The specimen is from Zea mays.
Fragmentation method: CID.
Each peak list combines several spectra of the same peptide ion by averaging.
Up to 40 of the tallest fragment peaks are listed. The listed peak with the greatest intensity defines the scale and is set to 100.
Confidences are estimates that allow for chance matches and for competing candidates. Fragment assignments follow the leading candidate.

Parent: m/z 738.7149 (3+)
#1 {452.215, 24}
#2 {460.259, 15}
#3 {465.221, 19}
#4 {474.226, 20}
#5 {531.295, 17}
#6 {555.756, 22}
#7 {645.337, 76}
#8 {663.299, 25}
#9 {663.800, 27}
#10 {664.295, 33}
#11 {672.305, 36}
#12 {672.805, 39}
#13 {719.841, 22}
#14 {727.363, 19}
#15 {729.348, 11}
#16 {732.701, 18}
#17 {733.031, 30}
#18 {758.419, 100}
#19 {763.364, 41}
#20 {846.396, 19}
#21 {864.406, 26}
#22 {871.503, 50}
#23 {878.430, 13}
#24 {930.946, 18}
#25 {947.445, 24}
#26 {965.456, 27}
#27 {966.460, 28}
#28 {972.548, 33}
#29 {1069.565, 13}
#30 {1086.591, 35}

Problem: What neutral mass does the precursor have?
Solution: Multiplying (m/z − 1.00728) by 3 gives a neutral mass of 2213.123 Da.

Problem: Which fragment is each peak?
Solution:
452.215: b5
460.259: y3
465.221: VTTY internal
474.226: b10-H2O++
531.295: y4
555.756: b11-H2O++
645.337: y5
663.299: b13-H2O++
663.800: b13-H2O++ 13C
664.295: b7
672.305: b13++
672.805: b13++ 13C
719.841: b14-H2O++
732.701: precursor-H2O+++
733.031: precursor-NH3+++
758.419: y6
763.364: b8
846.396: b9-H2O
864.406: b9
871.503: y7
947.445: b10-H2O
965.456: b10
966.460: b10 13C
972.548: y8
1069.565: y9-NH3
1086.591: y9

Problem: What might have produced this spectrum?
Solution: GHGVTPDVTTYNTLLNAWVR
Confidence in the match: 99%
Lower-ranked matches: n/a